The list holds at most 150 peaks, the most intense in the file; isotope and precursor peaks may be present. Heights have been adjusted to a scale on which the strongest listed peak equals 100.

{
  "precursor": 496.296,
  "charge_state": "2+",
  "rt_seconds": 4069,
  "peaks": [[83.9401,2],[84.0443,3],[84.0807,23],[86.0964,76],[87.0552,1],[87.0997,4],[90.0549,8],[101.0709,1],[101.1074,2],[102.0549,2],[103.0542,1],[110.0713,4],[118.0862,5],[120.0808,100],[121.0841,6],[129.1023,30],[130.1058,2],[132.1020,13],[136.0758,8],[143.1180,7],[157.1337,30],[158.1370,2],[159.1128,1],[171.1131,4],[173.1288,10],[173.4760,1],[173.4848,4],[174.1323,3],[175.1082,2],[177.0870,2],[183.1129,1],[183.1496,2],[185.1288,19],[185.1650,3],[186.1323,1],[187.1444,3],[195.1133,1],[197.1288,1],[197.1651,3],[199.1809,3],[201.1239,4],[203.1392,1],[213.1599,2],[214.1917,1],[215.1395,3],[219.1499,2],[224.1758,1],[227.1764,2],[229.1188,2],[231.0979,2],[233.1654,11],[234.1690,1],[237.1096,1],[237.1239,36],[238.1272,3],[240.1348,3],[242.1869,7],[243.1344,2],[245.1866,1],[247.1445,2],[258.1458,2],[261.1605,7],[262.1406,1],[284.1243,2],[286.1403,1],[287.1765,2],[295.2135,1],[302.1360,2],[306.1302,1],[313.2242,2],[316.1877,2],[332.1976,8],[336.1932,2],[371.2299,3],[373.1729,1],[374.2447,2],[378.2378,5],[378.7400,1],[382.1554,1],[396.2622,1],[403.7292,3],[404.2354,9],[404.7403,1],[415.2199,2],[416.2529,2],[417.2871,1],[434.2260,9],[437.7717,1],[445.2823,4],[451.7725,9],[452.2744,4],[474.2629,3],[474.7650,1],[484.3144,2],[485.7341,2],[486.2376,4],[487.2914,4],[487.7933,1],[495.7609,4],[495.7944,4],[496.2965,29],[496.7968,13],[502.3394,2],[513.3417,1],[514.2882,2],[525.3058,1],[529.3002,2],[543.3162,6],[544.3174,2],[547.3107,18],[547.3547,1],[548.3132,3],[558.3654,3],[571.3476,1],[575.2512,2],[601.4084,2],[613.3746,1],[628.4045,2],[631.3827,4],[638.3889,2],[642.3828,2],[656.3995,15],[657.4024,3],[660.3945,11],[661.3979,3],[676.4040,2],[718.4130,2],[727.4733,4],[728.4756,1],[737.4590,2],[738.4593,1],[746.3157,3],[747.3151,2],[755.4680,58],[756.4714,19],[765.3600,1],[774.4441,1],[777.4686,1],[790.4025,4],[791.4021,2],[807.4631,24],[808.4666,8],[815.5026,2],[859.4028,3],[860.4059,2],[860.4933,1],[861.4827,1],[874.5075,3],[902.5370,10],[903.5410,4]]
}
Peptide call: ALFILKESA - 0.99
Formula: C47H78N10O13 | Monoisotopic mass: 990.5750 Da | Explained intensity: 57% | Cleavages seen: 7 of 8 | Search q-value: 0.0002 | Protein's organism: Homo sapiens | Observed mass: 990.577 Da
Ion assignments: [(120.08, "imm. F"), (86.10, "imm. L/I"), (157.13, "a2"), (496.30, "parent 2+"), (807.46, "y7"), (84.08, "imm. K-NH3"), (185.13, "b2"), (547.31, "y5"), (496.80, "parent 2+ isotope"), (660.39, "y6"), (233.17, "internal LF-CO"), (902.54, "b8"), (434.23, "y4"), (404.24, "y7 2+"), (451.77, "b8 2+"), (90.05, "y1"), (808.47, "y7 isotope"), (332.20, "b3"), (242.19, "internal LK"), (261.16, "internal LF"), (121.08, "imm. F isotope"), (903.54, "b8 isotope"), (445.28, "b4"), (452.27, "b8 2+ isotope"), (87.10, "imm. L/I isotope"), (487.29, "parent-H2O 2+"), (240.13, "internal KE-H2O"), (199.18, "internal IL-CO"), (371.23, "internal LKE"), (548.31, "y5 isotope"), (558.37, "b5"), (661.40, "y6 isotope"), (84.04, "imm. E-H2O"), (484.31, "internal ILKE"), (815.50, "b7"), (158.14, "a2 isotope"), (177.09, "y2"), (374.24, "internal LFI"), (502.34, "internal FILK"), (102.05, "imm. E"), (642.38, "y6-H2O"), (227.18, "internal IL"), (258.15, "internal KE"), (101.11, "imm. K"), (529.30, "y5-H2O"), (487.79, "parent-H2O 2+ isotope"), (404.74, "y7 2+ isotope"), (417.29, "a4"), (214.19, "internal LK-CO"), (306.13, "y3"), (186.13, "b2 isotope"), (234.17, "internal LF-CO isotope")]
Probably mixed in: GLM(ox)EQGGGLL [z=2] - y1 132.10, b2 171.11, y2 245.19, y5 416.25, b5 575.25, b8 746.32, b9 859.40

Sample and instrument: The sample was taken from Homo sapiens. Recorded for this sample: run type: fraction series; strain: SK-N-MC expressing HLA-A*02:01; material: cells; health: Ewing sarcoma; treatment: interferon gamma; dose: 100 IU/mL; time: 24 h; extract: HLA class I peptides (bb7.2 immunoprecipitation); fraction: 3. Digestion protocol: none (no protease). Fragmentation by HCD; spectra measured on Orbitrap Fusion.